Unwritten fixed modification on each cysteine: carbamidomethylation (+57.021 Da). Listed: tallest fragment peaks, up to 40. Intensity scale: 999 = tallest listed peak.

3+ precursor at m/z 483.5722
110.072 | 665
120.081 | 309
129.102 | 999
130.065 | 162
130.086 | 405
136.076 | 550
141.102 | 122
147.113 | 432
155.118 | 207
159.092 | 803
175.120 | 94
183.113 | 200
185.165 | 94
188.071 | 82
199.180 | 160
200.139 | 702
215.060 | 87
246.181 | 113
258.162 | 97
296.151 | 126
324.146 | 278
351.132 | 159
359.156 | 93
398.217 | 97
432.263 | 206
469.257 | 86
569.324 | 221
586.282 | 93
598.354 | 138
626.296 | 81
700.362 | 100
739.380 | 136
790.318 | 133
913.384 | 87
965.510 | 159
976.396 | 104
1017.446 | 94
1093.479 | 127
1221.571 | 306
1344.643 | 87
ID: NIKDDYMHWVK
Probability correct: 0.99
Modifications: none
Molecular formula: C66H97N17O18S
Theoretical neutral mass: 1447.6918 Da
Explained intensity: 69%
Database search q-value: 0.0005
Peptide ends: one end was not made by the enzyme
Stretches of unproven order: N1-I2
Marked peaks: 129.102: y1-18, 159.092: imm(W), 200.139: a2, 110.072: imm(H), 136.076: imm(Y), 147.113: y1, 130.086: y1-17, 1221.571: y9, 324.146: internal HW, 569.324: y4, 432.263: y3, 1093.479: y8, 296.151: internal HW-28, 246.181: y2, 700.362: y5, 1017.446: b8, 586.282: b5, 359.156: internal KDD

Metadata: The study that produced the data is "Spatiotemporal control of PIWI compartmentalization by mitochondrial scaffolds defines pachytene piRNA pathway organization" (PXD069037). Material from Mus musculus was analysed. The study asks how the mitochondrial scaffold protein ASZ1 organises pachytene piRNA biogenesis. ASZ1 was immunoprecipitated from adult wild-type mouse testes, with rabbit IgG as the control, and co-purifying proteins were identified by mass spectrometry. Sample details: material: testis; genotype: wild type; time: adult; extract: immunoprecipitate. Digestion enzyme: trypsin. The spectra were recorded on Q Exactive. Charge deconvolution was applied to those fragments whose charge was readable.